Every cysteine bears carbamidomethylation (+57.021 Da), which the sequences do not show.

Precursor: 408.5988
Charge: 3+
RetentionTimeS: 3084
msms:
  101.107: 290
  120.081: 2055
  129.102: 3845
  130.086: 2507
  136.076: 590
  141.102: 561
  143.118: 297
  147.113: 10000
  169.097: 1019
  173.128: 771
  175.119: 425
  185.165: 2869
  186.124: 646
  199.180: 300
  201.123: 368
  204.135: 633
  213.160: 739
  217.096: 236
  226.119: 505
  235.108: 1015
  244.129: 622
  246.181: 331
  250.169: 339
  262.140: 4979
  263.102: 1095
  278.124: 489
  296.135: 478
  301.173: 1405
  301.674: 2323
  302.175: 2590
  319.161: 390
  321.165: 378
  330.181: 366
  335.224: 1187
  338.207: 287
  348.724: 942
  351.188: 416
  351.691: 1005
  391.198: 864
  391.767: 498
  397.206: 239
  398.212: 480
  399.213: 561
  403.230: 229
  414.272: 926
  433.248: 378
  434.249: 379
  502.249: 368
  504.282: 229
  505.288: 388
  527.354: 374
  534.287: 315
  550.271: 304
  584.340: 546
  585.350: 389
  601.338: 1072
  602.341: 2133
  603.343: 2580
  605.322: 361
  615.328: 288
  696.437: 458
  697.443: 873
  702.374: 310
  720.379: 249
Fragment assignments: 101.107 immonium K | 129.102 y1-H2O | 130.086 y1-NH3 | 147.113 y1 | 246.181 y2 | 414.272 y4 | 527.354 y5 | 697.443 b6
Candidate peptides:
1. RKELGILPAVK, 99%
Modified residues: none
Chemical formula: C56H102N16O14
Precursor error: -1.3 ppm
Share of listed intensity explained: 29%
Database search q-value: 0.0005

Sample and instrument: The peptides come from proteins digested with trypsin. Spectra from Orbitrap Exploris 480, fragmentation method HCD.